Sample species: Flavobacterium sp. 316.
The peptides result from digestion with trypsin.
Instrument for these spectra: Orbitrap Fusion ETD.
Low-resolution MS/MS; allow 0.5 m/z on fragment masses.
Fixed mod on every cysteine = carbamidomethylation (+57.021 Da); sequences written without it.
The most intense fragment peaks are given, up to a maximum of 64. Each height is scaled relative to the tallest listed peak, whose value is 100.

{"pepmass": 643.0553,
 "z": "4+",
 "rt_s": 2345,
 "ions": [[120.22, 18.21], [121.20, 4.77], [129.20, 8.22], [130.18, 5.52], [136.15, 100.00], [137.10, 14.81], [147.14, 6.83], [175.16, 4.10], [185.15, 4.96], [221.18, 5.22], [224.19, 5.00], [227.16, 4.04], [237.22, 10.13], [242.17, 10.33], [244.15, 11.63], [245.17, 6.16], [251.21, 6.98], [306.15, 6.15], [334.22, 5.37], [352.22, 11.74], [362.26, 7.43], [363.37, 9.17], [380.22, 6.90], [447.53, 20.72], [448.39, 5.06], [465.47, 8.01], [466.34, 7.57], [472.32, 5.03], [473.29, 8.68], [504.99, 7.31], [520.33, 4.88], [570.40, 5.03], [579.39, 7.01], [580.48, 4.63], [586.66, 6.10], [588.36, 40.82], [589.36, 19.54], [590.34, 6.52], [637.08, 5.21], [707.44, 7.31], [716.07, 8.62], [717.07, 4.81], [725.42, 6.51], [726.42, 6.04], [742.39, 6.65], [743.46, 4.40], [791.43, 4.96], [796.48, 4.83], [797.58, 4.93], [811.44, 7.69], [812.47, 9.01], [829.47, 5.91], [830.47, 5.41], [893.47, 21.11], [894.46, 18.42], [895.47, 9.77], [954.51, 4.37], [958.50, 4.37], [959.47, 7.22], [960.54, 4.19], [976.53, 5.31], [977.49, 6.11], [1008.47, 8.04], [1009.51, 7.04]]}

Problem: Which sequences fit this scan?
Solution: LTHLNYSFYGTTYDPAHPENTK
How sure: confident
Next best: none

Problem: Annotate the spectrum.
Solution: 136.15 Imm-Y; 588.36 y5; 893.47 y8; 447.53 y8²⁺; 589.36 y5 isotope; 120.22 Imm-F; 352.22 b3; 363.37 y6²⁺; 812.47 b7-NH3; 473.29 y4-H2O; 716.07 y13²⁺; 129.20 y1-H2O; 1008.47 y9; 811.44 b7-H2O; 362.26 y3; 959.47 b8-NH3; 579.39 b5; 147.14 y1; 742.39 b6; 829.47 b7; 334.22 b3-H2O; 976.53 b8; 797.58 y14²⁺; 796.48 y7; 958.50 b8-H2O; 960.54 b8-NH3 isotope

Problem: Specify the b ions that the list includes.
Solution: b3, b5, b6, b7 and b8.

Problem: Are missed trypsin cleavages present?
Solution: No missed cleavages.

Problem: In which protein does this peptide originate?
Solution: chitinase (NU08_0560, A0A444W5N3, Flavobacterium anhuiense), residues 51 to 72; the same sequence is also encoded elsewhere (other genes: 2).

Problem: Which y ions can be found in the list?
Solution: y1, y3, y5, y6, y7, y8, y9, y13 and y14.